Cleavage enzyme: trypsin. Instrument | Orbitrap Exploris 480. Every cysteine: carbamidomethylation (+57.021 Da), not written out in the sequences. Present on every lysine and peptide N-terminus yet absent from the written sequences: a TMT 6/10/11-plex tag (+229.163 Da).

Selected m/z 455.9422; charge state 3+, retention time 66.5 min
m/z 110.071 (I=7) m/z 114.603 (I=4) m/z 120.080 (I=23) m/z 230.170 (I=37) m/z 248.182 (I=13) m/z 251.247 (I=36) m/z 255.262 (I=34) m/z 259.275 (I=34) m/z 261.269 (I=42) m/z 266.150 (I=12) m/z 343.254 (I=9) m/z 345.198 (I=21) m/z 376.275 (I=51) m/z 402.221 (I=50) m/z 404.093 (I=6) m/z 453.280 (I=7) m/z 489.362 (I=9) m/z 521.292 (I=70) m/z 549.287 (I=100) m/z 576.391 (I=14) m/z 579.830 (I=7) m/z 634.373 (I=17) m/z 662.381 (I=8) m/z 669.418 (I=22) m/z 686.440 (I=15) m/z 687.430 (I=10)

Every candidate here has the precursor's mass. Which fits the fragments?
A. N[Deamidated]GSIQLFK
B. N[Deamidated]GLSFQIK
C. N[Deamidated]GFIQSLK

C = N[Deamidated]GFIQSLK. b and y ion matches: 3 for A, 4 for B and 7 for C.

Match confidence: very strong, 99%
Annotation:
376.275 y1
489.362 y2
576.391 y3
345.198 b1
402.221 b2
549.287 b3
662.381 b4
686.440 y4-H2O
687.430 y4-NH3
521.292 a3
634.373 a4
120.080 imm. F
230.170 cleaved tag